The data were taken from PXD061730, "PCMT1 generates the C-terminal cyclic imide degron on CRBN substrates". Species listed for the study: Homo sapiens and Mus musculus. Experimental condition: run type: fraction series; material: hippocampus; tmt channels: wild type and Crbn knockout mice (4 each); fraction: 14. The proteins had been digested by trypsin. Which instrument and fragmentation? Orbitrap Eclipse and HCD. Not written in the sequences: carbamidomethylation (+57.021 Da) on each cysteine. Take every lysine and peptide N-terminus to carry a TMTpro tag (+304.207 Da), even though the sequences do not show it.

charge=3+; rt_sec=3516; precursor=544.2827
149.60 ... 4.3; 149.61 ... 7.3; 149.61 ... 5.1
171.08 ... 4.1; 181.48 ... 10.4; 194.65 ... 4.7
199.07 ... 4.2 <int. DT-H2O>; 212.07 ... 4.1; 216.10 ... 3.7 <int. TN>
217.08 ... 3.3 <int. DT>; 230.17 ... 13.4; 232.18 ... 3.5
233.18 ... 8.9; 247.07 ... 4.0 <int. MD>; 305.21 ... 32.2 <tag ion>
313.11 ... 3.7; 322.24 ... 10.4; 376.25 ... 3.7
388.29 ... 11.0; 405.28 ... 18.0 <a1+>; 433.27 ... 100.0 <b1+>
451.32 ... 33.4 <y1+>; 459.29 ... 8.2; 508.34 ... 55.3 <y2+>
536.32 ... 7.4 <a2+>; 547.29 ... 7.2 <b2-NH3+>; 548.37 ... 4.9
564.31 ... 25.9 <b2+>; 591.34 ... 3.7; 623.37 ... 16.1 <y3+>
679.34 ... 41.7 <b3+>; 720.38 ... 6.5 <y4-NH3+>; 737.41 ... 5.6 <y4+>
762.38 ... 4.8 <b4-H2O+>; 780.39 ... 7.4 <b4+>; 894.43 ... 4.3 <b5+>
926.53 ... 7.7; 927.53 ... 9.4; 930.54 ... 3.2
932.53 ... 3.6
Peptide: QMDTNNDGK, 0.99
Molecular formula: C54[13C]14H113N15[15N]4O24S
Monoisotopic mass: 1629.8278 Da
Precursor error: -0.9 ppm
Matched intensity: 74%
Bonds covered: 8 of 8
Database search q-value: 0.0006
Observed mass: 1629.826 Da
Residues the ladder does not order: none